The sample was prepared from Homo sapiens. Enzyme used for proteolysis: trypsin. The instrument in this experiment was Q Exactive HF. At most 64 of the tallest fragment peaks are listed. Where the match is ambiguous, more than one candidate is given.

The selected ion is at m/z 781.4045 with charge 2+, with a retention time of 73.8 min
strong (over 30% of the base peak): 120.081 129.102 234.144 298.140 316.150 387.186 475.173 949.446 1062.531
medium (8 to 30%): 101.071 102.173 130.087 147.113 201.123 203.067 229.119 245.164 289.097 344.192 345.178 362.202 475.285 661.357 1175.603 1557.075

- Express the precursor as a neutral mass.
  From (m/z − 1.00728) × 2 we get 1560.794 Da.

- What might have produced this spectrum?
  DSLALLC(cam)QWIQSK
Est. probability: 0.99

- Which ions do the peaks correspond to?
  - b3-H2O, 298.140
- b4, 387.186
- b3, 316.150
- y1-H2O, 129.102
- y7, 949.446
- y8, 1062.531
- y2, 234.144
- internal C(cam)QW, 475.173
- internal SL, 201.123
- y3-NH3, 345.178
- internal C(cam)Q, 289.097
- y4, 475.285
- y3, 362.202
- y5, 661.357
- y3-H2O, 344.192
- y9, 1175.603
- y1, 147.113
- y1-NH3, 130.087
- imm. Q, 101.071
- b2, 203.067